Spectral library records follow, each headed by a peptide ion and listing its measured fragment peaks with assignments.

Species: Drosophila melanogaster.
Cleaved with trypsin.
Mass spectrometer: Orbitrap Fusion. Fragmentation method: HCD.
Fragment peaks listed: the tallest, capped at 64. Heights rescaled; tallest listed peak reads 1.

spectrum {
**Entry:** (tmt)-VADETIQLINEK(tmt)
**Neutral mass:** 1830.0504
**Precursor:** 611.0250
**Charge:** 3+
#	Mass	intensity	label
1	187.144	0.02
2	196.145	0.02
3	197.129	0.04
4	199.181	0.05
5	214.155	0.06	internal-IQ-CO
6	228.134	0.02	internal-IN
7	230.170	0.42	tag ion
8	242.150	0.11	internal-IQ
9	248.181	0.05
10	301.244	0.04	a1
11	313.244	0.03
12	315.259	0.06
13	329.239	0.09	b1
14	343.254	0.09
15	350.197	0.02
16	364.195	0.09
17	373.199	0.03
18	376.276	0.46	y1
19	392.250	0.02
20	400.276	0.07	b2
21	406.739	0.03
22	420.737	0.06
23	427.769	0.02
24	487.308	0.07	a3
25	505.319	0.29	y2
26	515.303	0.33	b3
27	539.339	0.04
28	553.866	0.02
29	562.872	0.02
30	570.381	0.03
31	579.391	0.02
32	589.833	0.03
33	601.352	0.03	y3-H2O
34	602.335	0.13	y3-NH3
35	616.351	0.05	a4
36	619.362	0.90	y3
37	630.330	0.12
38	644.346	0.41	b4
39	681.414	0.05
40	701.368	0.10
41	715.419	0.06	y4-NH3
42	717.399	0.11	a5
43	727.383	0.49	b5-H2O
44	732.446	0.37	y4
45	743.414	0.05
46	745.393	1.00	b5
47	783.493	0.03
48	814.451	0.03
49	828.503	0.02	y5-NH3
50	830.483	0.07	a6
51	840.467	0.07	b6-H2O
52	845.530	0.15	y5
53	858.478	0.35	b6
54	875.505	0.04
55	879.542	0.17
56	956.563	0.03	y6-NH3
57	958.539	0.05	a7
58	973.589	0.05	y6
59	986.537	0.33	b7
60	1039.611	0.03
61	1064.663	0.03
62	1066.671	0.02
63	1099.621	0.04	b8
64	1100.624	0.05	b8 iso1
}
Certainty: 99%

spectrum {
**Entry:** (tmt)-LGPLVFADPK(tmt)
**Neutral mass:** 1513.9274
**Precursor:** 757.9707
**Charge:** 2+
#	Mass	intensity	label
1	120.081	0.01	immonium F
2	173.150	0.01
3	176.160	0.02
4	188.160	0.02
5	211.144	0.01	internal-PL
6	230.170	0.32	tag ion
7	268.166	0.03	internal-GPL
8	315.203	0.01
9	315.259	0.09	a1
10	339.239	0.01
11	343.254	0.14	b1
12	367.234	0.01	internal-GPLV
13	376.276	0.07	y1
14	400.276	0.10	b2
15	472.326	0.03
16	473.328	1.00	y2
17	497.329	0.01	b3
18	582.418	0.08	a4
19	588.356	0.03	y3
20	610.413	0.12	b4
21	659.393	0.02	y4
22	681.486	0.07	a5
23	709.481	0.13	b5
24	806.462	0.05	y5
25	828.555	0.02	a6
26	856.550	0.06	b6
27	905.530	0.02	y6
28	927.587	0.04	b7
29	1042.614	0.33	b8
30	1115.667	0.01	y8
31	1172.688	0.03	y9
32	1356.809	0.01
33	1357.809	0.03
34	1359.817	0.02
}
Certainty: 99%

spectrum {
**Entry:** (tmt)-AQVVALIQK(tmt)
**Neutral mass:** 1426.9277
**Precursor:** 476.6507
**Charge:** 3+
#	Mass	intensity	label
1	120.081	0.03
2	157.134	0.02	internal-AL-CO
3	176.160	0.01
4	185.128	0.01	internal-AL
5	199.181	0.05
6	201.139	0.01
7	215.136	0.02
8	230.170	0.22	tag ion
9	242.150	0.02	internal-IQ
10	243.665	0.05
11	244.158	0.06	y2-NH3 2+
12	248.181	0.01
13	252.671	0.02	y2 2+
14	264.671	0.03
15	273.212	0.02	a1
16	300.207	0.02
17	301.207	0.08	b1
18	309.212	0.01	y3 2+
19	314.205	0.09
20	318.234	0.02
21	330.270	0.01
22	331.254	0.01
23	349.723	0.02
24	359.249	0.01	y1-NH3
25	375.272	0.01
26	376.276	0.53	y1
27	386.260	0.01
28	401.271	0.04	y5 2+
29	428.262	0.01
30	429.266	0.49	b2
31	486.324	0.09	y2-H2O
32	487.308	0.27	y2-NH3
33	500.339	0.16	y7 2+
34	503.331	0.02
35	504.334	0.89	y2
36	527.330	0.02
37	528.334	0.87	b3
38	540.268	0.01
39	548.325	0.01
40	582.381	0.02
41	599.408	0.06	y3-H2O
42	617.418	0.33	y3
43	627.403	0.67	b4
44	654.450	0.01
45	670.445	0.05	a5
46	697.436	0.02
47	698.440	1.00	b5
48	730.503	0.07	y4
49	783.529	0.04	a6
50	801.540	0.08	y5
51	811.524	0.25	b6
}
Certainty: 99%